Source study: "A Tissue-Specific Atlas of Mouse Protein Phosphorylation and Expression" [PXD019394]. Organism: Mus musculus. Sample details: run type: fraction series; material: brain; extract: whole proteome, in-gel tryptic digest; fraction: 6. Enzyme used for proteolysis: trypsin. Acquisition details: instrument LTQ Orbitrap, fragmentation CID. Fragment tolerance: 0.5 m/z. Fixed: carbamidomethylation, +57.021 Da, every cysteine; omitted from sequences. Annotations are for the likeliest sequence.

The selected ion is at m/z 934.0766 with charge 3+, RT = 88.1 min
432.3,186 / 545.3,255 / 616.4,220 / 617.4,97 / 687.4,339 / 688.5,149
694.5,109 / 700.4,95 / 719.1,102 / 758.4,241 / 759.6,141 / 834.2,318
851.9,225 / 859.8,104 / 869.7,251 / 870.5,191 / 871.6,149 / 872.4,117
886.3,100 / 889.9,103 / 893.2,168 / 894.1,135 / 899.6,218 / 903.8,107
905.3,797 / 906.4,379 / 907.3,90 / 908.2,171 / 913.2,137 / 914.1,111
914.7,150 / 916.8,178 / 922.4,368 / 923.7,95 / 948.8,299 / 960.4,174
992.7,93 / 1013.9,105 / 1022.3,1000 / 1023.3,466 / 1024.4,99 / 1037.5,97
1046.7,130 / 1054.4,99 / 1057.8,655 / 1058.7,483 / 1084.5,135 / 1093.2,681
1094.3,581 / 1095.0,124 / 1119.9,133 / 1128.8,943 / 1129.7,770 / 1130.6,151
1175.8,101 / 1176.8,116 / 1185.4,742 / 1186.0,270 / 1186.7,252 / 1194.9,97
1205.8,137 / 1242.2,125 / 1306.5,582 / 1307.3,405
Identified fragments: b3 at 432.3; b4 at 545.3; b5 at 616.4; b5 13C at 617.4; b6 at 687.4; b6 13C at 688.5; b7 at 758.4; b7 13C at 759.6; y15^2 at 834.2; y16^2 at 869.7; y17^2 at 905.3; y19^2 at 1022.3; y20^2 at 1057.8; y10 at 1084.5; y21^2 at 1093.2; y22^2 at 1128.8; y23^2 at 1185.4; b23^2 at 1205.8; y25^2 at 1306.5
Assignment: [Acetyl]-M[Oxidation]ELLAAAFSAACAVDHDSSTSESDTR, confident
Mods: acetylation on the N-terminus and oxidation on M1 | Chemical formula: C113H178N32O47S2 | Theoretical neutral mass: 2799.1964 Da | Error: +4.1 ppm | Matched intensity: 47% | Bonds covered: 11 of 25 | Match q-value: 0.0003 | Source protein: Isoform 2 of Ephexin-1 (Ngef, Q8CHT1-2) | Position in protein: 1-26 | Species: Mus musculus | Neutral mass: 2799.208 Da